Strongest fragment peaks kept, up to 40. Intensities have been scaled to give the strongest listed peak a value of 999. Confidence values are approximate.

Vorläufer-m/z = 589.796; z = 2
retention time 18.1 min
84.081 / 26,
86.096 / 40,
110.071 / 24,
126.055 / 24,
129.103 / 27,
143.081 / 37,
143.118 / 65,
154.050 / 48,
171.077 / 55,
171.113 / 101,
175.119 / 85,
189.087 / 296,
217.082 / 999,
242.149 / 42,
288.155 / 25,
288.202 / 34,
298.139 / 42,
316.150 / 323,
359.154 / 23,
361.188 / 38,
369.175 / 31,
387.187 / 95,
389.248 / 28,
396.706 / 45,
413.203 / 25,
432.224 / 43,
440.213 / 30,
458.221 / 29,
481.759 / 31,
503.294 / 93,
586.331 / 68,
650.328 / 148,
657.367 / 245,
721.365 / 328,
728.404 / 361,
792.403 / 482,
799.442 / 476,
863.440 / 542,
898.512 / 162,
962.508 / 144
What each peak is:
y1 +R 175.12
y2 +L 288.20
y3 +T 389.25
y4 +N 503.29
y5 +M[+15.9949] 650.33
y6 +A 721.37
y6++ 361.19
y7 +A 792.40
y7++ 396.71
y8 +A 863.44
y8++ 432.22
y9 +V 962.51
y9++ 481.76
b2 +SE 217.08
b3 +V 316.15
b4 +A 387.19
b5 +A 458.22
y5-CH4SO 586.33
y6-CH4SO 657.37
y7-CH4SO 728.40
y8-CH4SO 799.44
y9-CH4SO 898.51
b3-H2O 298.14
b4-H2O 369.18
b5-H2O 440.21
a2 189.09
a3 288.16
internal-AA 143.08
internal-VA-CO 143.12
internal-VA 171.11
internal-VAA 242.15
imm. L/I 86.10
ID: SEVAAAM[+15.9949]NTLR (0.99)
PTMs: oxidation on M7 | Chemical formula: C47H83N15O18S | Backbone bonds with an ion: 9 of 10 | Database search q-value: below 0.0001 | From protein: Vps41 beta-propeller domain-containing protein (SMACR_07507, A0A8S8ZB61) | Protein positions: 1179-1189 | Observed mass: 1177.577 Da | Residues whose order the peaks leave open: S1-E2

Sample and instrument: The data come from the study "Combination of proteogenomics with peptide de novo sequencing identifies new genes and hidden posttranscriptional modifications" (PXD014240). Species of origin: Sordaria macrospora. Experimental condition: strain: R19027 (wild type); genotype: wild type; genome: PRJNA391581; material: mycelium; time: 7 days; medium: BMM liquid medium; method: trypsin digestion, pH 8. Digestion was done with trypsin.